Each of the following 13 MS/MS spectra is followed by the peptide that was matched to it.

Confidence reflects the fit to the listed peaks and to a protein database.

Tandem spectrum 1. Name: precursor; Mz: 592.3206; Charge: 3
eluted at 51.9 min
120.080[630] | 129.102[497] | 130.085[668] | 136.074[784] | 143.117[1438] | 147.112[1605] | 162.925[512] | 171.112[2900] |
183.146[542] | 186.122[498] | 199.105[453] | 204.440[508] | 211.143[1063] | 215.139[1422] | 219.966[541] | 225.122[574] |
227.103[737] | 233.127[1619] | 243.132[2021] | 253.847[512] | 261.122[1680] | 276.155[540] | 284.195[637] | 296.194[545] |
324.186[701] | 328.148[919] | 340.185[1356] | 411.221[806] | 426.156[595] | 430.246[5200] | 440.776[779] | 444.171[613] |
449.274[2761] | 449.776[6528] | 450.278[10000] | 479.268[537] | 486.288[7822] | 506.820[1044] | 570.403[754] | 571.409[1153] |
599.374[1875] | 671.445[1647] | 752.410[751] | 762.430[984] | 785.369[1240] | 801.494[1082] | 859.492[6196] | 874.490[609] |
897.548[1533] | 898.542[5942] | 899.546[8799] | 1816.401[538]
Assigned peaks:
m/z 147.11: y1
m/z 276.16: y2
m/z 486.29: y4
m/z 599.37: y5
m/z 762.43: y6
m/z 859.49: y7
m/z 430.25: y7 2+
m/z 243.13: b2
m/z 129.10: y1-H2O
m/z 130.09: y1-NH3
m/z 225.12: b2-H2O
m/z 324.19: b3-H2O
m/z 411.22: b4-H2O
m/z 785.37: b8-H2O
m/z 215.14: a2
m/z 340.19: PLE internal
m/z 136.07: imm(Y)
What it could be:
1. ELVSSEGTIPYIPLEK [90%]
Monoisotopic mass: 1773.9400 Da; Precursor mass error: -0.0 ppm; Protein's organism: Caenorhabditis elegans; Measured neutral mass: 1773.940 Da

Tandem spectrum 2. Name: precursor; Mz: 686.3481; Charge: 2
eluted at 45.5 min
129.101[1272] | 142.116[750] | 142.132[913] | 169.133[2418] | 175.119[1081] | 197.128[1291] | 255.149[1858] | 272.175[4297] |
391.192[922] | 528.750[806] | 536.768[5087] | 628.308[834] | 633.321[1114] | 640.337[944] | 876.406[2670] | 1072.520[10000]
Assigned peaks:
m/z 175.12: y1
m/z 391.19: y3
m/z 633.32: y5
m/z 876.41: y7
m/z 1072.52: y9
m/z 536.77: y9 2+
m/z 272.18: a2
m/z 169.13: PV-CO internal
m/z 197.13: PV internal
What it could be:
1. WLPVNELEESR [99%]
Monoisotopic mass: 1370.6830 Da; Precursor mass error: -1.0 ppm; Protein's organism: Caenorhabditis elegans; Measured neutral mass: 1370.682 Da

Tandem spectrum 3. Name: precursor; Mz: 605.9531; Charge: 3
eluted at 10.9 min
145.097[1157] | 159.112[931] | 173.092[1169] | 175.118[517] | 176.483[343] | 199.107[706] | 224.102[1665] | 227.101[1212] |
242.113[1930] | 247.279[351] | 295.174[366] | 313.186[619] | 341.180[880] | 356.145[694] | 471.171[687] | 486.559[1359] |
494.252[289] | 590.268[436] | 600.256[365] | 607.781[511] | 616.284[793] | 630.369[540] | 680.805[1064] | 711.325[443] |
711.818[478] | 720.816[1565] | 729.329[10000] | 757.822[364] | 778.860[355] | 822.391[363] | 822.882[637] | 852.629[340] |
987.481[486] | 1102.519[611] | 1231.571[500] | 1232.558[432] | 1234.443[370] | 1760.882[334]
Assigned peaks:
m/z 175.12: y1
m/z 630.37: y5
m/z 987.48: y8
m/z 494.25: y8 2+
m/z 1102.52: y9
m/z 1231.57: y10
m/z 616.28: y10 2+
m/z 680.81: y11 2+
m/z 729.33: y12 2+
m/z 778.86: y13 2+
m/z 822.39: y14 2+
m/z 173.09: b2
m/z 607.78: y10-NH3 2+
m/z 720.82: y12-NH3 2+
m/z 242.11: b3-H2O
m/z 341.18: b4-H2O
m/z 145.10: a2
m/z 199.11: PE-CO internal
m/z 227.10: PE internal
m/z 356.15: PEE internal
m/z 471.17: PEED internal
What it could be:
1. ATSVPEEDNNEQAQKR [99%]
Monoisotopic mass: 1814.8395 Da; Precursor mass error: -1.1 ppm; Protein's organism: Caenorhabditis elegans; Measured neutral mass: 1814.837 Da

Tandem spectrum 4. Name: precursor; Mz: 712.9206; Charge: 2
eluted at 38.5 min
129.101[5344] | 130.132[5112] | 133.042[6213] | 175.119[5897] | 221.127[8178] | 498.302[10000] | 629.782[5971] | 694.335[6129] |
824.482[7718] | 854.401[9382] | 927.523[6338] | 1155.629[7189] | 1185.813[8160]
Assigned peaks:
m/z 175.12: y1
m/z 927.52: y8
m/z 1155.63: y10
m/z 498.30: b4
m/z 824.48: b7
What it could be:
1. LRLDNIVIQQGR [90%]
Monoisotopic mass: 1423.8259 Da; Precursor mass error: +0.5 ppm; Protein's organism: Caenorhabditis elegans; Measured neutral mass: 1423.827 Da

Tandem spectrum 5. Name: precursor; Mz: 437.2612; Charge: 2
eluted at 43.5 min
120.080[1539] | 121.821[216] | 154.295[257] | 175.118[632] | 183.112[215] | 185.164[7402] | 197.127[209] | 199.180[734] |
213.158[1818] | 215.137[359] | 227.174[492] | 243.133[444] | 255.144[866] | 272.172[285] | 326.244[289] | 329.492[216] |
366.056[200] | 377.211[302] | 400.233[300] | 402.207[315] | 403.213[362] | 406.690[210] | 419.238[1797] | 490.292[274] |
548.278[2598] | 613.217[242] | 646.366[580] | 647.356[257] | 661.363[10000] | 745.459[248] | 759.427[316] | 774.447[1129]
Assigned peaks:
m/z 175.12: y1
m/z 272.17: y2
m/z 419.24: y3
m/z 548.28: y4
m/z 661.36: y5
m/z 774.45: y6
m/z 213.16: b2
m/z 326.24: b3
m/z 255.14: y2-NH3
m/z 402.21: y3-NH3
m/z 185.16: a2
m/z 199.18: IL-CO internal
m/z 215.14: LE-CO internal
m/z 227.17: IL internal
m/z 243.13: LE internal
m/z 120.08: imm(F)
What it could be:
1. VILEFPR [99%]
Monoisotopic mass: 872.5120 Da; Precursor mass error: -4.7 ppm; Protein's organism: Caenorhabditis elegans; Measured neutral mass: 872.508 Da

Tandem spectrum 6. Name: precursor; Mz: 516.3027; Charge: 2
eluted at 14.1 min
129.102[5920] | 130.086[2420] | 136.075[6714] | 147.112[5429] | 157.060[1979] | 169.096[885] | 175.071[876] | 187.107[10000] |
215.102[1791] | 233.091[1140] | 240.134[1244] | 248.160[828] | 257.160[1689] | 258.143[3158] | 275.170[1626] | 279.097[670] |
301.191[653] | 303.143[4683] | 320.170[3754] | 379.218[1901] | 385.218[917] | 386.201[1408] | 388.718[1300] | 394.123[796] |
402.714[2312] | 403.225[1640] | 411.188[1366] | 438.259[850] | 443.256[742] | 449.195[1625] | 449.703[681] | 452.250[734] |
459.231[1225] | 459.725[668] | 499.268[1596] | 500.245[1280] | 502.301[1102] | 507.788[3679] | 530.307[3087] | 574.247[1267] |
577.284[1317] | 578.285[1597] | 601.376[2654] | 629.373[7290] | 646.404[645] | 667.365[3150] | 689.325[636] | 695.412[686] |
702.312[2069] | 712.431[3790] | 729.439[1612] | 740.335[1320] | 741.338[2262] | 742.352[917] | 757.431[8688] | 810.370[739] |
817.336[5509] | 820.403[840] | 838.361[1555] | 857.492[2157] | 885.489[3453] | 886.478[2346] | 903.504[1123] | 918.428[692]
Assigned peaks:
m/z 147.11: y1
m/z 275.17: y2
m/z 403.23: y3
m/z 502.30: y4
m/z 712.43: y6
m/z 320.17: b2
m/z 530.31: b4
m/z 629.37: b5
m/z 757.43: b6
m/z 379.22: b6 2+
m/z 885.49: b7
m/z 129.10: y1-H2O
m/z 130.09: y1-NH3
m/z 257.16: y2-H2O
m/z 258.14: y2-NH3
m/z 385.22: y3-H2O
m/z 386.20: y3-NH3
m/z 303.14: b2-NH3
m/z 601.38: a5
m/z 729.44: a6
m/z 857.49: a7
m/z 507.79: precursor-NH3 2+
m/z 136.08: imm(Y)
What it could be:
1. YRPLVQQK [99%]
Monoisotopic mass: 1030.5924 Da; Precursor mass error: -1.5 ppm; Protein's organism: Caenorhabditis elegans; Measured neutral mass: 1030.591 Da

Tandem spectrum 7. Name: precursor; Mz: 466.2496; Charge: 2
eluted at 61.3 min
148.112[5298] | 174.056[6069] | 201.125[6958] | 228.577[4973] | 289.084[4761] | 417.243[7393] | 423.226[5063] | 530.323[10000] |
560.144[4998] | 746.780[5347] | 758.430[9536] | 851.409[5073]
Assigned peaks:
m/z 417.24: y3
m/z 530.32: y4
m/z 758.43: y6
m/z 174.06: b1
m/z 289.08: b2
What it could be:
1. (+42.01)-MDLLLER [99%]
Monoisotopic mass: 930.4845 Da; Precursor mass error: +0.2 ppm; Protein's organism: Caenorhabditis elegans; Measured neutral mass: 930.485 Da

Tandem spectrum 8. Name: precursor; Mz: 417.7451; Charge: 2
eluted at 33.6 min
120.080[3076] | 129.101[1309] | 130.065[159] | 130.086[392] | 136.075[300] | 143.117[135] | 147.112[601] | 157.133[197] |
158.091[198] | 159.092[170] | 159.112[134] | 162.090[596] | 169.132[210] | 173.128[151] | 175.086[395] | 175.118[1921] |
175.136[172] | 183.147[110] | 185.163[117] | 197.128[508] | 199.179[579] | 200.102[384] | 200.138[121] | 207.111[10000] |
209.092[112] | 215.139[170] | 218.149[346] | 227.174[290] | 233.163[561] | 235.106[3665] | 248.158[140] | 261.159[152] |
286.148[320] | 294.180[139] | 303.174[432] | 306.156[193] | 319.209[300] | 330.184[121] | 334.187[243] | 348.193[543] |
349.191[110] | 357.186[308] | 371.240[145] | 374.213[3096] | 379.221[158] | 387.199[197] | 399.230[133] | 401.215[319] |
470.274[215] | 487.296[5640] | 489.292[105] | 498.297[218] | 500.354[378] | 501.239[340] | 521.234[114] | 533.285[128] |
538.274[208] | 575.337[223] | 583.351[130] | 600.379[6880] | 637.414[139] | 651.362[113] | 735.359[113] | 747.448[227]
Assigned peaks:
m/z 175.12: y1
m/z 303.17: y2
m/z 374.21: y3
m/z 487.30: y4
m/z 600.38: y5
m/z 747.45: y6
m/z 235.11: b2
m/z 348.19: b3
m/z 158.09: y1-NH3
m/z 286.15: y2-NH3
m/z 357.19: y3-NH3
m/z 470.27: y4-NH3
m/z 583.35: y5-NH3
m/z 207.11: a2
m/z 199.18: LL-CO internal
m/z 200.10: AQ internal
m/z 227.17: LL internal
m/z 233.16: FL-CO internal
m/z 261.16: FL internal
m/z 120.08: imm(F)
What it could be:
1. SFLLAQR [99%]
Monoisotopic mass: 833.4759 Da; Precursor mass error: -0.3 ppm; Protein's organism: Caenorhabditis elegans; Measured neutral mass: 833.476 Da

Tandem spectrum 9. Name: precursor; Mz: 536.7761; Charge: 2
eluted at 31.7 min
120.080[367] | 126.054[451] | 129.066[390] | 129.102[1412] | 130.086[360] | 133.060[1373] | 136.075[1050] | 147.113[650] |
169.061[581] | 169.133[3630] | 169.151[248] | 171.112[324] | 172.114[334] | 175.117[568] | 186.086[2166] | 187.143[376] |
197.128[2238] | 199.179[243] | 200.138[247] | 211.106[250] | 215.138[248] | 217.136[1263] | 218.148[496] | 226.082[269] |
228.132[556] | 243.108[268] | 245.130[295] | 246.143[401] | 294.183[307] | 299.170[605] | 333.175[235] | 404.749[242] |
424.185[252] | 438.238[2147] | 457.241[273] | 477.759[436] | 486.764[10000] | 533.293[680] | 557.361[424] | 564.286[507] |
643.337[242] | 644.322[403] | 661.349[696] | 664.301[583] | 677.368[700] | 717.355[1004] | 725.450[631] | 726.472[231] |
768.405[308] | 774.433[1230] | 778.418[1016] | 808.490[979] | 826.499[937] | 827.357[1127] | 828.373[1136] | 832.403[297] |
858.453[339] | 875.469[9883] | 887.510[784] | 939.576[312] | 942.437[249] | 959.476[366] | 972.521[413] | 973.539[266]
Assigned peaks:
m/z 147.11: y1
m/z 294.18: y2
m/z 457.24: y3
m/z 717.36: y5
m/z 959.48: y7
m/z 228.13: b2
m/z 129.10: y1-H2O
m/z 130.09: y1-NH3
m/z 942.44: y7-NH3
m/z 211.11: b2-NH3
m/z 200.14: a2
m/z 120.08: imm(F)
m/z 136.08: imm(Y)
What it could be:
1. INQPYYFK [90%]
Monoisotopic mass: 1071.5389 Da; Precursor mass error: -1.2 ppm; Protein's organism: Caenorhabditis elegans; Measured neutral mass: 1071.538 Da

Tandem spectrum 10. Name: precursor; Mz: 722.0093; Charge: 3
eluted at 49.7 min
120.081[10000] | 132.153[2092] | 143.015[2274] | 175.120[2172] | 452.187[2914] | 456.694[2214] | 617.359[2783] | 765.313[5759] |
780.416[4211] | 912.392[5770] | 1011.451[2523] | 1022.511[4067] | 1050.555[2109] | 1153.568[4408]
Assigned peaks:
m/z 175.12: y1
m/z 617.36: y5
m/z 780.42: y6
m/z 1022.51: y8
m/z 1153.57: y9
m/z 452.19: b5
m/z 765.31: b8
m/z 912.39: b9
m/z 456.69: b9 2+
m/z 1011.45: b10
m/z 120.08: imm(F)
What it could be:
1. EGHGAPSEFVMNQYESLIR [90%]
Monoisotopic mass: 2163.0055 Da; Precursor mass error: +0.3 ppm; Protein's organism: Caenorhabditis elegans; Measured neutral mass: 2163.006 Da

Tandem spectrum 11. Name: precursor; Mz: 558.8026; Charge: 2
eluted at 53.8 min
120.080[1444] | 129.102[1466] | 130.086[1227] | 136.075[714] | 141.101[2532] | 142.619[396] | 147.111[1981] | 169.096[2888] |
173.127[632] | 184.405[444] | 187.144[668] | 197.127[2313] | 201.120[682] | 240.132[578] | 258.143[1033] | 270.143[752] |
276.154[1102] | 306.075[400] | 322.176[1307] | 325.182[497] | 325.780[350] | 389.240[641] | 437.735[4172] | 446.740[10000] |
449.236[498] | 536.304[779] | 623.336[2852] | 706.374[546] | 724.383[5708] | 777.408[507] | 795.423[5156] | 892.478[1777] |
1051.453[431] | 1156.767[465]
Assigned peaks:
m/z 147.11: y1
m/z 276.15: y2
m/z 389.24: y3
m/z 536.30: y4
m/z 623.34: y5
m/z 724.38: y6
m/z 795.42: y7
m/z 892.48: y8
m/z 446.74: y8 2+
m/z 322.18: b3
m/z 129.10: y1-H2O
m/z 130.09: y1-NH3
m/z 258.14: y2-H2O
m/z 706.37: y6-H2O
m/z 777.41: y7-H2O
m/z 437.74: y8-H2O 2+
m/z 197.13: a2
m/z 141.10: PA-CO internal
m/z 169.10: PA internal
m/z 270.14: PAT internal
m/z 449.24: TSFL internal
m/z 120.08: imm(F)
What it could be:
1. (-17.03)-QLPATSFLEK [99%]
Monoisotopic mass: 1115.5863 Da; Precursor mass error: +3.9 ppm; Protein's organism: Caenorhabditis elegans; Measured neutral mass: 1115.591 Da

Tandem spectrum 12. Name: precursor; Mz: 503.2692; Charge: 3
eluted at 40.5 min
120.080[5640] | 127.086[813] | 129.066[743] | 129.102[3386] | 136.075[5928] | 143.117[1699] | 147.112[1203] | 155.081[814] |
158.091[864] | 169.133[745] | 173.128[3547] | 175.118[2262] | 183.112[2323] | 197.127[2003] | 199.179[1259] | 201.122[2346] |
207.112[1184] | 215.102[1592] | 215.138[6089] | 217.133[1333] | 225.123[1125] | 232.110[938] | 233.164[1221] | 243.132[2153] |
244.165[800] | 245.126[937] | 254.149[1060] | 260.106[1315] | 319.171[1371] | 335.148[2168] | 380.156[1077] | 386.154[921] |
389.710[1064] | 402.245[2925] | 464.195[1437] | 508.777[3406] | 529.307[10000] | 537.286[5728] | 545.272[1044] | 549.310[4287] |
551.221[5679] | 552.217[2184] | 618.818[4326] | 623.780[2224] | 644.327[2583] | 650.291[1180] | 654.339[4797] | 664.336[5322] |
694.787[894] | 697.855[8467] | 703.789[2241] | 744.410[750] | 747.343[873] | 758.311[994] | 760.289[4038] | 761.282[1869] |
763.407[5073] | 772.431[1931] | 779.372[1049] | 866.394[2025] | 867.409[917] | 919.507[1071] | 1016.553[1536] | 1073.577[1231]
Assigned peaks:
m/z 175.12: y1
m/z 319.17: y3
m/z 529.31: y5
m/z 644.33: y6
m/z 772.43: y7
m/z 919.51: y8
m/z 1016.55: y9
m/z 508.78: y9 2+
m/z 1073.58: y10
m/z 537.29: y10 2+
m/z 618.82: y11 2+
m/z 654.34: y12 2+
m/z 697.86: y13 2+
m/z 201.12: b2
m/z 158.09: y1-NH3
m/z 183.11: b2-H2O
m/z 254.15: b3-H2O
m/z 173.13: a2
m/z 244.17: a3
m/z 127.09: GP-CO internal
m/z 155.08: GP internal
m/z 217.13: PF-CO internal
m/z 245.13: PF internal
m/z 120.08: imm(F)
m/z 136.08: imm(Y)
What it could be:
1. ISAYGPFKDPLSGR [99%]
Monoisotopic mass: 1506.7831 Da; Precursor mass error: +1.8 ppm; Protein's organism: Caenorhabditis elegans; Measured neutral mass: 1506.786 Da

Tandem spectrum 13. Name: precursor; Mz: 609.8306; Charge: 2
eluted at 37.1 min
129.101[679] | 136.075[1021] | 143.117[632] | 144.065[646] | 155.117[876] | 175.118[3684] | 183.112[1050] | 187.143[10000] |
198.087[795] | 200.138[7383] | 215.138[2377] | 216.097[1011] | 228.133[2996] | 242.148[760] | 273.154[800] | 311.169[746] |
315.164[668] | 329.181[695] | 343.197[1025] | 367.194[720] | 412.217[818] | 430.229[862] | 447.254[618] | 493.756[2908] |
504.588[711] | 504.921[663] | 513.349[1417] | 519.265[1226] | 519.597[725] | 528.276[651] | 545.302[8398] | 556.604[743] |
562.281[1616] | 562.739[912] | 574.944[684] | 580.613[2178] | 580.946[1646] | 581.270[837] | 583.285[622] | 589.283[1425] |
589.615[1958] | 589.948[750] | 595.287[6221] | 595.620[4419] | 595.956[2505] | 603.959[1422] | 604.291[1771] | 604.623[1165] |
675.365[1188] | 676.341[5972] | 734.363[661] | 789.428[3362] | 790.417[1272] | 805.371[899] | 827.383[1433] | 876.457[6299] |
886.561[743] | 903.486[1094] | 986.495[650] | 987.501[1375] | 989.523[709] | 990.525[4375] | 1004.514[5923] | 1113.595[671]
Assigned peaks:
m/z 175.12: y1
m/z 545.30: y5
m/z 273.15: y5 2+
m/z 676.34: y6
m/z 789.43: y7
m/z 876.46: y8
m/z 1004.51: y9
m/z 215.14: b2
m/z 343.20: b3
m/z 430.23: b4
m/z 528.28: y5-NH3
m/z 986.50: y9-H2O
m/z 493.76: y9-H2O 2+
m/z 412.22: b4-H2O
m/z 187.14: a2
m/z 198.09: QS-H2O internal
m/z 216.10: QS internal
m/z 242.15: IQ internal
m/z 311.17: IQS-H2O internal
m/z 329.18: IQS internal
What it could be:
1. TIQSLMPSSVR [99%]
Monoisotopic mass: 1217.6438 Da; Precursor mass error: +2.3 ppm; Protein's organism: Caenorhabditis elegans; Measured neutral mass: 1217.647 Da

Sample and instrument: The sample was obtained from Caenorhabditis elegans. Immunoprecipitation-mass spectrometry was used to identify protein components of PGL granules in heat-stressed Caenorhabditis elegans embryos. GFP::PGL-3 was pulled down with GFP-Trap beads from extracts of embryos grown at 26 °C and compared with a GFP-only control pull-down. Proteins were proteolysed with trypsin. Peptides were fragmented with HCD and the spectra were recorded on Orbitrap Exploris 480.